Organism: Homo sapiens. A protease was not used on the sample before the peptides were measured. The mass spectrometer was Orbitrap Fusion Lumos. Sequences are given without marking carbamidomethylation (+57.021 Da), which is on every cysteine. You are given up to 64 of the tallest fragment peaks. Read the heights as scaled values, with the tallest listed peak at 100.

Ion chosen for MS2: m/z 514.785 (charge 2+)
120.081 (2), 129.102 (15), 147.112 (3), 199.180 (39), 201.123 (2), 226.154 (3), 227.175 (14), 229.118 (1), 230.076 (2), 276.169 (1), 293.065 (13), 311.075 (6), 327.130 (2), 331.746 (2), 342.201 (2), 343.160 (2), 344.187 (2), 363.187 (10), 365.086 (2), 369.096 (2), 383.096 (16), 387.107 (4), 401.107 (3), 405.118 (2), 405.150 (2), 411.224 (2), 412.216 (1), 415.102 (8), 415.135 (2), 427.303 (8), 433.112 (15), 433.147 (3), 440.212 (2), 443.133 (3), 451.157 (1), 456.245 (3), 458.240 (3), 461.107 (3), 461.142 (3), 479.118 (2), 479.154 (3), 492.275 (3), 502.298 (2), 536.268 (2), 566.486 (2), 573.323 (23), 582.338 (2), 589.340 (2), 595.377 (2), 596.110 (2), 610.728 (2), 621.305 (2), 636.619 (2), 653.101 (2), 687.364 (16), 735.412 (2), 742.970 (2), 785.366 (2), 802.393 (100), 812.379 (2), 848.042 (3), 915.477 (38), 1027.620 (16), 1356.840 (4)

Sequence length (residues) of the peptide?
Its length is 9 residues.

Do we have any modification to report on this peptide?
The answer is no.

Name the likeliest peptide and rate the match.
1. LLDNPISEK - 99%

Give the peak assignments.
129.10 = y1-18 | 147.11 = y1 | 199.18 = a2 | 201.12 = internal IS | 227.18 = b2 | 229.12 = internal LD | 230.08 = internal DN | 327.13 = internal DNP | 342.20 = b3 | 343.16 = internal LDN | 344.19 = y6^2 | 363.19 = y3 | 412.22 = internal NPIS | 440.21 = internal LDNP | 456.25 = b4 | 458.24 = y8^2 | 536.27 = b5-17 | 573.32 = y5 | 687.36 = y6 | 785.37 = y7-17 | 802.39 = y7 | 915.48 = y8

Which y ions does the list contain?
y1, y3, y5, y6, y7 and y8.

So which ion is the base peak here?
At m/z 802.393: y7, corresponding to the last 7 residues (DNPISEK), charge 1+.

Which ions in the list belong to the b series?
b2, b3 and b4.

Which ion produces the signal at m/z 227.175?
m/z 227.175 is b2: the first 2 residues (LL), charge 1+.